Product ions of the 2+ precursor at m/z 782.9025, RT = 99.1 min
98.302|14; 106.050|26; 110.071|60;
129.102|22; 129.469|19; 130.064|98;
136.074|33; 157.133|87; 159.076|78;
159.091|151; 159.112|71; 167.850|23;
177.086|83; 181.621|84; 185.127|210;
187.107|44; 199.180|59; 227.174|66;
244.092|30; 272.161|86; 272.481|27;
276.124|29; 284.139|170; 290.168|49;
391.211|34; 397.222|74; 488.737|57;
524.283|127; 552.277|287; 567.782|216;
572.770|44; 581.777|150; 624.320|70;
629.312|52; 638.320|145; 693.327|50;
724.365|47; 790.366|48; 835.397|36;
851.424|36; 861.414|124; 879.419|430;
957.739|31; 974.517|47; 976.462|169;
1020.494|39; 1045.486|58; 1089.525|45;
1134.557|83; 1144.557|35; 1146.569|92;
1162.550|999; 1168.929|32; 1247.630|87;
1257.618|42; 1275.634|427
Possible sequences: {"SVDLHPTEPWILAS": "99%"}
Molecular formula: C72H109N17O22
Calculated monoisotopic mass: 1563.7933 Da
Bonds covered: 8 of 13
Precursor neutral mass: 1563.790 Da
Termini: one end was not made by the enzyme
Residues whose order the peaks leave open: S1-V2, D3-H5, P6-E8
Interpreted peaks: 106.050 y_1+ | 110.071 immonium H | 157.133 int. LA-CO | 159.076 y_2-H2O+ | 159.091 immonium W | 159.112 a_2+ | 177.086 y_2+ | 185.127 int. LA | 187.107 b_2+ | 199.180 int. IL-CO | 227.174 int. IL | 272.161 y_3-H2O+ | 284.139 int. PW | 290.168 y_3+ | 397.222 int. PWI | 488.737 b_9++ | 524.283 a_5+ | 552.277 b_5+ | 572.770 b_10-H2O++ | 581.777 b_10++ | 629.312 b_11-H2O++ | 638.320 b_11++ | 724.365 int. PTEPWI | 851.424 a_8+ | 861.414 b_8-H2O+ | 879.419 b_8+ | 976.462 b_9+ | 1134.557 a_10+ | 1162.550 b_10+ | 1247.630 a_11+ | 1257.618 b_11-H2O+ | 1275.634 b_11+

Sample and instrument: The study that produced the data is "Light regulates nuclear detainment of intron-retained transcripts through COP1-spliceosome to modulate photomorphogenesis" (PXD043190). The sample derives from Arabidopsis thaliana. Conditions of this sample: genotype: DCS1 overexpression (YFP tag); treatment: immunoprecipitation bait DCS1 (YFP tag). Cleaved with trypsin. These are HCD spectra acquired on Orbitrap Fusion.